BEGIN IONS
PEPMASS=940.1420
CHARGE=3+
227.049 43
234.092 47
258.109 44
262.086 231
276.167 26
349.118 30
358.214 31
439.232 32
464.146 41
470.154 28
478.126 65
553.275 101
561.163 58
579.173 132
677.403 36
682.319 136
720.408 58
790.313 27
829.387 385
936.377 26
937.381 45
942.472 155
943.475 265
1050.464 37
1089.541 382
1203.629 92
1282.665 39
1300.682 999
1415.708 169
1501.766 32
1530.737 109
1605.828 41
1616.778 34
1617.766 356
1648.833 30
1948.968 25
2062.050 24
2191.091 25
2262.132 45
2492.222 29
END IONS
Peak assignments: none made
Top hit: unidentified

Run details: Taxonomy: Enterobacter cloacae. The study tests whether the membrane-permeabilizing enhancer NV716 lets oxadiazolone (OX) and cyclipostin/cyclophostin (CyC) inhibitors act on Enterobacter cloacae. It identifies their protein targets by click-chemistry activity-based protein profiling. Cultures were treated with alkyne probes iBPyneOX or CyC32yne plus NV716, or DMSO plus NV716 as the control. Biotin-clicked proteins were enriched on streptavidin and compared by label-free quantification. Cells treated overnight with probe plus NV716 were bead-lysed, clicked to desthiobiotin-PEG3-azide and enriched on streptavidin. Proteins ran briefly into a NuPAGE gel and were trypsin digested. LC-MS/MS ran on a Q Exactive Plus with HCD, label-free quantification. The protease used was trypsin. Run on Q Exactive Plus. Multiply charged fragments may be listed at their singly charged m/z, since the data were charge-deconvoluted.